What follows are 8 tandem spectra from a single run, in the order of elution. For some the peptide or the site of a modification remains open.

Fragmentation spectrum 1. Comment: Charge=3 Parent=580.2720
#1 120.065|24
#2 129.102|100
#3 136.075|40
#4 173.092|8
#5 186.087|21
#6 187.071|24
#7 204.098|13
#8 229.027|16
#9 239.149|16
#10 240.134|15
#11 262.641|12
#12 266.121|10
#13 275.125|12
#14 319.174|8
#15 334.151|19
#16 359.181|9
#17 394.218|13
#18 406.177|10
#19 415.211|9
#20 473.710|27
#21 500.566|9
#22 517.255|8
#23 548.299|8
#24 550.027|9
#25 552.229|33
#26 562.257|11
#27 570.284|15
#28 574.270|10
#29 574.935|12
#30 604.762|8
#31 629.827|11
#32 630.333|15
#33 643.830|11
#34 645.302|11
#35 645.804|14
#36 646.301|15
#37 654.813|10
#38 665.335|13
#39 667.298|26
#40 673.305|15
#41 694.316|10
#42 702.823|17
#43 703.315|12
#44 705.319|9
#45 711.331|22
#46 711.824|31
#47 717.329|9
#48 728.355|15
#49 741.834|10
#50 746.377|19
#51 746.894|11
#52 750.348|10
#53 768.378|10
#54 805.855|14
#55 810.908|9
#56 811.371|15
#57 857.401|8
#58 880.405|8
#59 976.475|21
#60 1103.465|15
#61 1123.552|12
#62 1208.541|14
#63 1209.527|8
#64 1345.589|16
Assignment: KTATDEAYKDPSN(deam)LQG
Posterior probability: 0.90
Not ruled out: none close
Error: -6.6 ppm
Marked peaks: [(136.08, "Imm-Y"), (186.09, "y2-H2O"), (187.07, "y2-NH3"), (204.10, "y2"), (359.18, "b7^2"), (517.26, "b5"), (562.26, "b10^2"), (574.27, "parent-H2O^3"), (645.30, "b12-H2O^2"), (645.80, "b12-NH3^2"), (646.30, "b6"), (702.82, "b13-H2O^2"), (703.32, "b13-NH3^2"), (711.82, "b13^2"), (717.33, "b7"), (768.38, "b14^2"), (805.86, "y15^2"), (880.41, "b8")]

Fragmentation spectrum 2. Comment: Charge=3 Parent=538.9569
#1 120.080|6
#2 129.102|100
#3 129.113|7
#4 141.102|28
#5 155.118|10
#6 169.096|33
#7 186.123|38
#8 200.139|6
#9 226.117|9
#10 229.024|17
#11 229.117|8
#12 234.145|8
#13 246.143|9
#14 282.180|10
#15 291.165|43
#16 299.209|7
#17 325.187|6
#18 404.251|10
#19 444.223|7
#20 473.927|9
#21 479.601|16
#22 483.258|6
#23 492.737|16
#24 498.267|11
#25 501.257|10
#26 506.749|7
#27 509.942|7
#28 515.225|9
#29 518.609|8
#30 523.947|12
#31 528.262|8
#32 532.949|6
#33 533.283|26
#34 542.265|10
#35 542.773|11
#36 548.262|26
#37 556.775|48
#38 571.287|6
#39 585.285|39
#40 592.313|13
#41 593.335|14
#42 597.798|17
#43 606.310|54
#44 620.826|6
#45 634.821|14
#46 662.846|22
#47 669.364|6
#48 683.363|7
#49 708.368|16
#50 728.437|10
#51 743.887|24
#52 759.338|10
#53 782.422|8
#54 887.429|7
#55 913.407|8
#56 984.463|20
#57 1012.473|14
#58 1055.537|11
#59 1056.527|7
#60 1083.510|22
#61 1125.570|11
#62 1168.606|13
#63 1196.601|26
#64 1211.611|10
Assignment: KADDGRPFPQVIK(cam)S
Posterior probability: 0.75
Not ruled out: something else (0.25)
Marked peaks: [(120.08, "Imm-F"), (129.11, "Imm-R"), (200.14, "b2"), (291.17, "y2"), (325.19, "internal PQV"), (404.25, "y3"), (444.22, "b8^2"), (532.95, "parent-H2O^3"), (533.28, "parent-NH3^3"), (548.26, "b10-NH3^2"), (556.78, "b10^2"), (593.34, "y10^2"), (597.80, "b11-NH3^2"), (606.31, "b11^2"), (662.85, "b12^2"), (708.37, "y12^2"), (728.44, "y6"), (743.89, "y13^2"), (887.43, "b8"), (1211.61, "b11")]

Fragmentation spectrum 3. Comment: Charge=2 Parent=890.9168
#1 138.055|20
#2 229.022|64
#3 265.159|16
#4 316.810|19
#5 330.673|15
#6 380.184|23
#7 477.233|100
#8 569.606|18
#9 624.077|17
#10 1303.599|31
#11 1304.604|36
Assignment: KVATLNSEEESDPPTY at M+1
Posterior probability: 0.60
Not ruled out: something else (0.40)
Marked peaks: [(380.18, "y3"), (477.23, "y4"), (1303.60, "b12"), (1304.60, "b12 iso1")]

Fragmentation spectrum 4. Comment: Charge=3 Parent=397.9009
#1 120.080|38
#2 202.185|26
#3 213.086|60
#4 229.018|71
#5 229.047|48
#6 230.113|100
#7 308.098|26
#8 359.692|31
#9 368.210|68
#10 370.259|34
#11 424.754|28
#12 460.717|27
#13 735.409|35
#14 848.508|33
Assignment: KELHINLIPN at M+1
Posterior probability: 0.85
Not ruled out: something else (0.15)
Marked peaks: [(213.09, "y2-NH3"), (230.11, "y2"), (359.69, "b6-NH3^2"), (368.21, "b6^2"), (424.75, "b7^2"), (735.41, "b6"), (848.51, "b7")]

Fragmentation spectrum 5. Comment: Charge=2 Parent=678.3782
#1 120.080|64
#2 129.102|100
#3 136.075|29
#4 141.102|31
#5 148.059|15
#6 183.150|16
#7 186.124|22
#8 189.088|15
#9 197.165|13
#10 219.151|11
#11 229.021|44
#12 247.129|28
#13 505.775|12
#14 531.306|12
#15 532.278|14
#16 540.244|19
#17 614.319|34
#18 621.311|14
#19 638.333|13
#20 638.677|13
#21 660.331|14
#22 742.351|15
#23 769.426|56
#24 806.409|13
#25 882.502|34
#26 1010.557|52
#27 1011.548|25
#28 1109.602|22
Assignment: KILQD(cam)GGLQVVE
Posterior probability: 0.15
Not ruled out: (cam)-KILQDGGLQVVE (0.15); something else (0.70)
Marked peaks under the best match: [(148.06, "y1"), (247.13, "y2"), (505.78, "b9^2"), (769.43, "b7"), (882.50, "b8"), (1010.56, "b9")]

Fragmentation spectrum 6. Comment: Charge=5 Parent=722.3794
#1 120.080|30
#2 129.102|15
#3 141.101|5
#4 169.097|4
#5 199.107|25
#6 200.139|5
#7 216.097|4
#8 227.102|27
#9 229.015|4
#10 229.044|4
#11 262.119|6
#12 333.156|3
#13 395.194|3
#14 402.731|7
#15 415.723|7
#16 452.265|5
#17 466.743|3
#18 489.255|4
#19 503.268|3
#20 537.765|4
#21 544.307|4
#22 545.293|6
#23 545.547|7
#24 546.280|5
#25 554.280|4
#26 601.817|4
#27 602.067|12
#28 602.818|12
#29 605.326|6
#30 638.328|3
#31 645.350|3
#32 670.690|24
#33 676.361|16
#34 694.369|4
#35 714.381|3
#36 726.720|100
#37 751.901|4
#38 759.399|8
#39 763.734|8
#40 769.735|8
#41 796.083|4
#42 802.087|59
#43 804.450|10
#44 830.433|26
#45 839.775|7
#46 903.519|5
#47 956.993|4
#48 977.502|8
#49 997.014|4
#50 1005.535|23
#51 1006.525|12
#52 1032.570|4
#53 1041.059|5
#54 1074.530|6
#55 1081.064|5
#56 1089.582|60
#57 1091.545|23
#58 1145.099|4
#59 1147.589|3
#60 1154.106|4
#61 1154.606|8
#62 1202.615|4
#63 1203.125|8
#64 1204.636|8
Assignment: KSQSLTNAFNLPEPAPPRPSLSQDEVKAETIRS
Posterior probability: 0.99
Not ruled out: none close
Error: -1.0 ppm | Peptide ends: one end was not made by the enzyme
Marked peaks: [(120.08, "Imm-F"), (141.10, "internal PA-CO"), (169.10, "internal PA"), (199.11, "b2-NH3"), (200.14, "internal KA"), (216.10, "internal SQ"), (227.10, "internal PE"), (262.12, "internal FN"), (333.16, "internal NAF"), (395.19, "internal PEPA"), (402.73, "y7^2"), (415.72, "b8^2"), (452.27, "y8^2"), (489.26, "b9^2"), (537.77, "b10-NH3^2"), (544.31, "b5"), (546.28, "b10^2"), (602.82, "b11^2"), (605.33, "y5"), (638.33, "y11^2"), (645.35, "b6"), (670.69, "y18^3"), (676.36, "y6"), (694.37, "y19^3"), (726.72, "y20^3"), (759.40, "b7"), (769.74, "y21^3"), (802.09, "y22^3"), (804.45, "y7"), (830.43, "b8"), (839.78, "y23^3"), (903.52, "y8"), (956.99, "y17^2"), (977.50, "b9"), (997.01, "y18-NH3^2"), (1005.54, "y18^2"), (1032.57, "y9"), (1041.06, "y19^2"), (1074.53, "b10-NH3"), (1081.06, "y20-NH3^2"), (1089.58, "y20^2"), (1091.55, "b10"), (1145.10, "y21-H2O^2"), (1147.59, "y10"), (1154.11, "y21^2"), (1154.61, "y21^2 iso1"), (1202.62, "y22^2"), (1203.13, "y22^2 iso1"), (1204.64, "b11")]

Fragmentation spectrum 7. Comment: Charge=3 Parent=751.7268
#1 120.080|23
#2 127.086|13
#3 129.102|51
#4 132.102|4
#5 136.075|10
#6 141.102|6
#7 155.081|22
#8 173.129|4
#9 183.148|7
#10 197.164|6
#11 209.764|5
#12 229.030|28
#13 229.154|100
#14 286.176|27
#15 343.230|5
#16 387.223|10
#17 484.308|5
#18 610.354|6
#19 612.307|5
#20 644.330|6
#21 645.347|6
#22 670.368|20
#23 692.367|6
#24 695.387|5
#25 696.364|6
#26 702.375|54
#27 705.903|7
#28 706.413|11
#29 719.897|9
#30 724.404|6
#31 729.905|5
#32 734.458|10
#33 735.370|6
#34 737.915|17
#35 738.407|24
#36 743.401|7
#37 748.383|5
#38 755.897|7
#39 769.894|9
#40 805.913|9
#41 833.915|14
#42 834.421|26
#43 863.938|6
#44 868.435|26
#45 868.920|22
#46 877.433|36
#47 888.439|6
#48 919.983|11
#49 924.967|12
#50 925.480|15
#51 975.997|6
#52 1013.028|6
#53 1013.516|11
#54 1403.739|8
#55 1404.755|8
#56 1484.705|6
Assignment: KLLEGEETRFSTFAGSITGPL
Posterior probability: 0.99
Not ruled out: none close
Error: -4.6 ppm | Peptide ends: one end was not made by the enzyme
Marked peaks: [(120.08, "Imm-F"), (127.09, "internal GP-CO"), (132.10, "y1"), (155.08, "internal GP"), (229.15, "y2"), (286.18, "y3"), (387.22, "y4"), (484.31, "b4"), (670.37, "b6"), (696.36, "b12^2"), (769.89, "b13^2"), (833.92, "b15^2"), (834.42, "b15^2 iso1"), (868.44, "b16-H2O^2"), (868.92, "b16-NH3^2"), (877.43, "b16^2"), (924.97, "b17-H2O^2"), (925.48, "b17-NH3^2"), (976.00, "b18-NH3^2"), (1013.03, "b19^2")]

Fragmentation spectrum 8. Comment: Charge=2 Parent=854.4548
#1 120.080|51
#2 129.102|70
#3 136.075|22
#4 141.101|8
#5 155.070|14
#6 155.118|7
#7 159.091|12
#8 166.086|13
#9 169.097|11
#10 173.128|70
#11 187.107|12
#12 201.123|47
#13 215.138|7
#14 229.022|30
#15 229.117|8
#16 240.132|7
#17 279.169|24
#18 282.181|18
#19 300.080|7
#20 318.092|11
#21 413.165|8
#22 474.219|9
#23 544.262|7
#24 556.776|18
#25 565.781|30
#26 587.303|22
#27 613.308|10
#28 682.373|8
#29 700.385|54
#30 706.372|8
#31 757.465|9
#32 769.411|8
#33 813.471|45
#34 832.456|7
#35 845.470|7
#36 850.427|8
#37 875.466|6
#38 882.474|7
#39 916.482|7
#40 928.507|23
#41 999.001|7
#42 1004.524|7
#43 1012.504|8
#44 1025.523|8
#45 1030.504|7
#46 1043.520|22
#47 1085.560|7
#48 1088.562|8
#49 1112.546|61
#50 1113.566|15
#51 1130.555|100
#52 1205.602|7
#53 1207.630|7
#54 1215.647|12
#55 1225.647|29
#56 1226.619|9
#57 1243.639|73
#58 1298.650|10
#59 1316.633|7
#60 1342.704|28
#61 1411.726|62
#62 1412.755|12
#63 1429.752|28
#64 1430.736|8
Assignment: KETDLLLDDSLVSIF
Posterior probability: 0.99
Not ruled out: none close
Error: -1.6 ppm | Peptide ends: one end was not made by the enzyme
Marked peaks: [(120.08, "Imm-F"), (166.09, "y1"), (169.10, "internal VS-H2O"), (173.13, "internal SL-CO"), (187.11, "internal VS"), (201.12, "internal SL"), (229.12, "internal DL"), (240.13, "b2-H2O"), (279.17, "y2"), (300.08, "internal DDS-H2O"), (318.09, "internal DDS"), (474.22, "b4"), (556.78, "b10-H2O^2"), (565.78, "b10^2"), (587.30, "b5"), (682.37, "b6-H2O"), (700.39, "b6"), (706.37, "b13-H2O^2"), (813.47, "b7"), (928.51, "b8"), (1025.52, "b9-H2O"), (1043.52, "b9"), (1112.55, "b10-H2O"), (1130.56, "b10"), (1215.65, "a11"), (1226.62, "b11-NH3"), (1243.64, "b11"), (1342.70, "b12"), (1411.73, "b13-H2O"), (1429.75, "b13")]

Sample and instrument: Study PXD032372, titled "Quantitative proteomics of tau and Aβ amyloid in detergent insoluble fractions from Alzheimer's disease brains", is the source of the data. The sample was prepared from Homo sapiens. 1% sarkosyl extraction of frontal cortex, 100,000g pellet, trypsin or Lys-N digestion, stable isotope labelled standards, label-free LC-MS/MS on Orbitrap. Conditions of this sample: material: frontal cortex; clinical group: Alzheimer's disease. Proteolysis: Lys-N. How were the spectra acquired? On Orbitrap Eclipse, using HCD.